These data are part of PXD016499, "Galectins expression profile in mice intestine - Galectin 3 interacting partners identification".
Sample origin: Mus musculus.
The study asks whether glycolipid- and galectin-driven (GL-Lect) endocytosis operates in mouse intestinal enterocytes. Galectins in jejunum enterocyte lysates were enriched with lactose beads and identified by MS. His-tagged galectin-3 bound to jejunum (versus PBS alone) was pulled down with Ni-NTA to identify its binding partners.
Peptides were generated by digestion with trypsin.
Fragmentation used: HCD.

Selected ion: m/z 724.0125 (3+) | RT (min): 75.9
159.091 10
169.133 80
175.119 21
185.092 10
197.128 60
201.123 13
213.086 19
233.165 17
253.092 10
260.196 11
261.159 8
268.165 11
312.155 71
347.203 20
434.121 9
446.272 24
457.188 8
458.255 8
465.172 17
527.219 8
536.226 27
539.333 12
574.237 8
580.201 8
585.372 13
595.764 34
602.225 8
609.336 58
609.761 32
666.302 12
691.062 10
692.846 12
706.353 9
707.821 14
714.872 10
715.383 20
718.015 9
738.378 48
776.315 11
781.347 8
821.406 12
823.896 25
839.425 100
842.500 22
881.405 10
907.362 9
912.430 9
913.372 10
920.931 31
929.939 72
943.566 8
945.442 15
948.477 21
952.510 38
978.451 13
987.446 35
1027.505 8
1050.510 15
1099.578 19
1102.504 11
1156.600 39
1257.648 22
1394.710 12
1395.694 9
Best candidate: [+26.0157]-VADPDHDHTGFLTEYVATR
Confidence: 85%
Not ruled out: none
Theoretical neutral mass: 2169.0127 Da; Matched intensity: 75%; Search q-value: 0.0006; Residues the ladder does not order: V1-A2, H6-D7, A17-T18
Interpreted peaks: a2 169.133, y1 175.119, internal-DP-CO 185.092, b2 197.128, internal-DP 213.086, internal-FL-CO 233.165, internal-DH 253.092, internal-FL 261.159, b3 312.155, y3 347.203, y4 446.272, b8++ 457.188, internal-DPDH 465.172, b10-H2O++ 527.219, b10++ 536.226, y5 609.336, b11++ 609.761, b12++ 666.302, b13-H2O++ 707.821, y6 738.378, b7 776.315, b14++ 781.347, y7-H2O 821.406, y14++ 823.896, y7 839.425, y15++ 881.405, b8 913.372, y16-H2O++ 920.931, y16++ 929.939, y8 952.510, y17-H2O++ 978.451, y17++ 987.446, y9 1099.578, y10 1156.600, y11 1257.648, y12 1394.710